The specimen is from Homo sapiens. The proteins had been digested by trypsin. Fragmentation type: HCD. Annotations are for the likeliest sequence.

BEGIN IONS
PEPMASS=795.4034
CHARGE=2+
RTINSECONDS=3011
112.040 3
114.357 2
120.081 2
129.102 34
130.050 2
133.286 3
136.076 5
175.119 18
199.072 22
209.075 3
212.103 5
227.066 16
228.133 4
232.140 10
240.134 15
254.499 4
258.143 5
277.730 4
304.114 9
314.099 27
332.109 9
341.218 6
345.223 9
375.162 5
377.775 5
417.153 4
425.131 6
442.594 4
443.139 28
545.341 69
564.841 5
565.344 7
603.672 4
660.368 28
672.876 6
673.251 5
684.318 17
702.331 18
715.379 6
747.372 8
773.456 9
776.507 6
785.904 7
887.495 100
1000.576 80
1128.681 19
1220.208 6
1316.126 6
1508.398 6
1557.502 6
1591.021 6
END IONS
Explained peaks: 175.119 is y1 +R; 232.140 is y2 +G; 345.223 is y3 +I; 545.341 is y5 +SI; 660.368 is y6 +D; 773.456 is y7 +L; 887.495 is y8 +N; 1000.576 is y9 +L; 1128.681 is y10 +K; 564.841 is y10++; 672.876 is y12++ +SE; 228.133 is internal LN; 240.134 is internal EK-H2O; 258.143 is internal EK; 314.099 is internal DSE-H2O; 332.109 is internal DSE; 341.218 is internal LNL; 565.344 is y10++ isotope
Peptide candidates: {"[+43.0058]-SDSEKLNLDSIIGR": "good"}
Theoretical neutral mass: 1588.8057 Da
Precursor mass error: -8.4 ppm
Share of listed intensity explained: 62%
Source protein: Serine/threonine-protein phosphatase PP1-alpha catalytic subunit (PPP1CA, P62136)
Protein positions: 2-15
Protein's organism: Homo sapiens
Neutral mass: 1588.792 Da
Order not shown by the fragments: S1-D2, S3-E4, S10-I11